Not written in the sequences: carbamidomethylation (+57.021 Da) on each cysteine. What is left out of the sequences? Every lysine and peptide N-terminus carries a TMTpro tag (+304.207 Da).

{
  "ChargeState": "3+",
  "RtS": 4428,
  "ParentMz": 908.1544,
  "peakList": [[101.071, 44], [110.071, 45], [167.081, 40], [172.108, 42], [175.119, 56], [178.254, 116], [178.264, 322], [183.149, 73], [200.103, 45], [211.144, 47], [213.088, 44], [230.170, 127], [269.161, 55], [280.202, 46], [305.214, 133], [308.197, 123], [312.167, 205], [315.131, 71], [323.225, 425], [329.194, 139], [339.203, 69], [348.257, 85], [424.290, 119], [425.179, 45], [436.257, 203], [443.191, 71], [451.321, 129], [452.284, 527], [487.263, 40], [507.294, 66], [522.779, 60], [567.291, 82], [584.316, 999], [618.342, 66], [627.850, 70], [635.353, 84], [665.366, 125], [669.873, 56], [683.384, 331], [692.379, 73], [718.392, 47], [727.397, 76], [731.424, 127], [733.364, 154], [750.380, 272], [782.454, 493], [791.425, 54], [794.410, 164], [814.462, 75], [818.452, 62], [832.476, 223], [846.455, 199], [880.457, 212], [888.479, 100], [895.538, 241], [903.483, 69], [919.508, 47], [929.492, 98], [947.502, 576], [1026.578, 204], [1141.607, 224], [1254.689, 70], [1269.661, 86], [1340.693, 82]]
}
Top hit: DPSEITPPIQAQDMIVVPSAPGR
Confidence in the match: very high
Lower-ranked matches: none close
Mods: only the fixed ones | Bonds covered: 15 of 22 | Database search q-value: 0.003 | Protein match: Myomesin 2 (Myom2, Q14BI5) | Residues: 595-617 | Observed mass: 2721.441 Da | Residues whose order the peaks leave open: D1-E4, Q12-D13, S19-A20, P21-G22
Fragment assignments: 101.071 is immonium Q, 172.108 is internal QA-CO, 175.119 is y1, 183.149 is internal PI-CO, 200.103 is internal QA, 211.144 is internal PI, 305.214 is intact tag, 308.197 is internal PPI, 312.167 is y3-NH3, 315.131 is internal AQD, 329.194 is y3, 339.203 is internal PIQ, 436.257 is internal PPIQ, 443.191 is internal QAQD, 487.263 is y5, 507.294 is internal PPIQA, 567.291 is y6-NH3, 584.316 is y6, 635.353 is internal PPIQAQ, 683.384 is y7, 733.364 is b4, 782.454 is y8, 791.425 is y15^2, 846.455 is b5, 888.479 is y17^2, 895.538 is y9, 919.508 is a6, 929.492 is b6-H2O, 947.502 is b6, 1026.578 is y10, 1141.607 is b8, 1254.689 is b9, 1269.661 is y12, 1340.693 is y13

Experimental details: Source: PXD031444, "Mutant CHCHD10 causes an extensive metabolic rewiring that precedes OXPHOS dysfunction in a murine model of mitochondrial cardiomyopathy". Origin (species): Mus musculus. Cleavage enzyme: trypsin. The spectra come from Orbitrap Fusion Lumos, and fragmentation was by HCD.